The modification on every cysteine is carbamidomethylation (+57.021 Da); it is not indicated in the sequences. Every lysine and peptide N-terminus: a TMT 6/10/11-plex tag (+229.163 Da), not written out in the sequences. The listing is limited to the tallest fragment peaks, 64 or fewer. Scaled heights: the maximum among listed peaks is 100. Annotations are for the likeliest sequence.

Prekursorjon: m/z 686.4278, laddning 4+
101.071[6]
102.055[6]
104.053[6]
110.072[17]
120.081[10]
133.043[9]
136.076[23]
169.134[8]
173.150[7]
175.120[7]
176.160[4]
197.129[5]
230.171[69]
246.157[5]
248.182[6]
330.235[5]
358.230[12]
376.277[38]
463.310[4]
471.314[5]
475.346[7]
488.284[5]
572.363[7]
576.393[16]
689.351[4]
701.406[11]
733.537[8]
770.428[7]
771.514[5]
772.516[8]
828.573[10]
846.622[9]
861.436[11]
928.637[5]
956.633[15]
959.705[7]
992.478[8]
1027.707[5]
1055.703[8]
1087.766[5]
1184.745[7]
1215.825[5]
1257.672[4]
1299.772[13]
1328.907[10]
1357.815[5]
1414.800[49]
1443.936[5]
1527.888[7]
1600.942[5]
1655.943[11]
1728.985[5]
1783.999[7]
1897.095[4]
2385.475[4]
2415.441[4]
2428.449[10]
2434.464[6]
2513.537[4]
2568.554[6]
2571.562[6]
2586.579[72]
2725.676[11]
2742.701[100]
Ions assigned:
ion	m/z
imm. Q	101.071
imm. E	102.055
tag ion	230.171
a(1)	330.235
b(1)	358.230
y(1)	376.277
b(2)	471.314
y(2)	733.537
b(3)	828.573
y(3)	846.622
a(4)	928.637
b(4)	956.633
y(4)	959.705
a(5)	1027.707
b(5)	1055.703
y(5)	1087.766
b(6)	1184.745
y(6)	1215.825
b(7)	1299.772
y(7)	1328.907
b(8)	1414.800
y(8)	1443.936
b(9)	1527.888
b(10)	1655.943
b(11)	1783.999
b(12)	1897.095
y(14)	2385.475
precursor	2742.701
Peptide matches:
1) QIKQVEDDIQQLLKK, secure
Chemical formula: C112[13C]16H220N26[15N]4O34 | Calculated mass: 2741.6826 Da | Matched intensity: 56% | Bond coverage: 14 of 14 | Source protein: 26S proteasome regulatory subunit 7 (PSMC2, P35998) | Protein positions: 44-58 | Taxon: Homo sapiens | Neutral mass: 2741.682 Da | Order not shown by the fragments: none

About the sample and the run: This sample is of Homo sapiens origin. The sample: strain: iPSC line with NKX2-1 GFP and SFTPC tdTomato reporters; material: iPSC-derived alveolar epithelial type 2 cells; genotype: doxycycline-inducible KRAS G12D in AAVS1; extract: whole proteome; tmt mix: doxycycline vs vehicle. The peptides result from digestion with trypsin. Data were collected on Q Exactive HF-X. Processing: isotope clusters collapsed and converted to charge 1; other peaks left as measured.